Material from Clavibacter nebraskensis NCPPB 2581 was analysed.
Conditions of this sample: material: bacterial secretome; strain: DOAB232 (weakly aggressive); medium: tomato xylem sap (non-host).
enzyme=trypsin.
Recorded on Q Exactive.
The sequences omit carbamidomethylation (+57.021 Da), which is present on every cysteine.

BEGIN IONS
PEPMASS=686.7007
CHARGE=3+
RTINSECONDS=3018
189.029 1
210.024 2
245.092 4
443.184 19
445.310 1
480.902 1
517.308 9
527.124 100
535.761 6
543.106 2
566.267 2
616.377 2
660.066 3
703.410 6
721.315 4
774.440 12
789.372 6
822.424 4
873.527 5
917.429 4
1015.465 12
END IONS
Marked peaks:
y_5 517.308
y_6 +V 616.377
y_7 +S 703.410
y_8 +A 774.440
y_9 +V 873.527
Candidates:
1. AVPQVTFTDPEVASVGLTAR - good, 90%
PTMs: none
Monoisotopic mass: 2057.0793 Da
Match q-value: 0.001
Protein match: Pyridine nucleotide-disulphide oxidoreductase (CMN_01102, A0AAI8ZHH7)
Residues: 358-377
Protein's organism: Clavibacter nebraskensis
Observed mass: 2057.080 Da